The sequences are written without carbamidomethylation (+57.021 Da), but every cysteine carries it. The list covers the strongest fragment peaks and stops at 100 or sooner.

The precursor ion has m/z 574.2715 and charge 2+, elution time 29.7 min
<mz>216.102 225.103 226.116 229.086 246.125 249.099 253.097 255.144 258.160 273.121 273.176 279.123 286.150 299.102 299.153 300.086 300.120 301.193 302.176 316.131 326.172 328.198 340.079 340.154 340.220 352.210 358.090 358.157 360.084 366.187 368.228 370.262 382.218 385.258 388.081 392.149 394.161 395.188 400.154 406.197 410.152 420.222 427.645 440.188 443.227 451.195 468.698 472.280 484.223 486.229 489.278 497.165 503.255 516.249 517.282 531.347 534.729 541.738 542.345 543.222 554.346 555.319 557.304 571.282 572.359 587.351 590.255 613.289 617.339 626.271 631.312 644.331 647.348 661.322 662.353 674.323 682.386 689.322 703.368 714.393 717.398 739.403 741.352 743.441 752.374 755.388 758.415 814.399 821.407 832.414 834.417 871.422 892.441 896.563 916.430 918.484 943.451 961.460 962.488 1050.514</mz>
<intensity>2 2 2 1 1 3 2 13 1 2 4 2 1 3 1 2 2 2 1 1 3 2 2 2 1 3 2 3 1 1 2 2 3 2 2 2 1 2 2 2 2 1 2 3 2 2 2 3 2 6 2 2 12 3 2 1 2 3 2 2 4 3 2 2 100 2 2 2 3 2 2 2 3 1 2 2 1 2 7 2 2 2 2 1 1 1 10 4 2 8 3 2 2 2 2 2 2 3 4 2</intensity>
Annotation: 406.20 -> y4 | 503.26 -> y5 +P | 703.37 -> y7 +SL | 832.41 -> y8 +E | 961.46 -> y9 +E | 316.13 -> b2 +WE | 486.23 -> y5-NH3 | 814.40 -> y8-H2O | 943.45 -> y9-H2O
Call: WEESLPSGSR (90%)
Mods: none | Chemical formula: C49H74N14O18 | Monoisotopic mass: 1146.5306 Da | Share of listed intensity explained: 13% | Bonds covered: 5 of 9 | Precursor neutral mass: 1146.528 Da | Residues whose order the peaks leave open: S4-L5, S7-R10

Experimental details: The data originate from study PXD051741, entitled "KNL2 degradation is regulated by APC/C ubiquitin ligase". The sample was prepared from Arabidopsis thaliana. Sample conditions: extract: IgG bead affinity purification, in-gel tryptic digest. The peptides result from digestion with trypsin. The instrument in this experiment was maXis.